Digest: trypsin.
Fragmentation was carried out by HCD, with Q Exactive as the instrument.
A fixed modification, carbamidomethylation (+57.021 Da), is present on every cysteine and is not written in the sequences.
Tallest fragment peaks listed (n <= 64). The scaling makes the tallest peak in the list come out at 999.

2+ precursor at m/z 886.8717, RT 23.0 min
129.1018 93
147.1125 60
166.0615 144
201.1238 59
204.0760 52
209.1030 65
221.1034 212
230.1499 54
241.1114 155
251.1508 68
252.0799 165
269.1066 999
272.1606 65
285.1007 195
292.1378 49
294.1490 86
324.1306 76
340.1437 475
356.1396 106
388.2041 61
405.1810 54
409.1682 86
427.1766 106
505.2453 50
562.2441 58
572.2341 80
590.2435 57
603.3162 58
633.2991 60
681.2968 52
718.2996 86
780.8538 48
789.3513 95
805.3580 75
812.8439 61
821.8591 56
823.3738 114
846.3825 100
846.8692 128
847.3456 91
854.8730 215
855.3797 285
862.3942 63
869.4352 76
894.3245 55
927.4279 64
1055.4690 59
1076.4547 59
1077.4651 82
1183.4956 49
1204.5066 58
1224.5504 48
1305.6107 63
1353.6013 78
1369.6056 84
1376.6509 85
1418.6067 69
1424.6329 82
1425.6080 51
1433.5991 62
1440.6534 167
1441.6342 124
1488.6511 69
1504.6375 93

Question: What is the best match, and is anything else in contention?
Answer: MHASYQETQQM[Oxidation]QM[Oxidation]K
Confidence in the match: 99%

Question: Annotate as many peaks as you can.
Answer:
m/z 269.1066: b(2)
m/z 340.1437: b(3)
m/z 855.3797: prec-64^2 M+1
m/z 854.8730: prec-64^2
m/z 1440.6534: y(12)-64
m/z 241.1114: a(2)
m/z 427.1766: b(4)
m/z 1504.6375: y(12)
m/z 129.1018: y(1)-18
m/z 847.3456: b(7)
m/z 294.1490: y(2)
m/z 409.1682: b(4)-18
m/z 718.2996: b(6)
m/z 1369.6056: y(11)-64
m/z 572.2341: b(5)-18
m/z 209.1030: internal HA
m/z 1433.5991: y(11)
m/z 812.8439: y(13)-17^2
m/z 633.2991: y(5)-64
m/z 147.1125: y(1)
m/z 1055.4690: y(8)
m/z 1076.4547: b(9)
m/z 562.2441: a(5)
m/z 1204.5066: b(10)
m/z 590.2435: b(5)
m/z 230.1499: y(2)-64
m/z 405.1810: y(3)-17
m/z 505.2453: y(4)-64
m/z 1183.4956: y(9)

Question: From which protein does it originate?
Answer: Kinectin (Ktn1, Q61595), residues 397 to 410.

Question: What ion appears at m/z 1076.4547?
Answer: The identity of the m/z 1076.4547 peak is b(9): the first 9 residues (MHASYQETQ), charge 1+.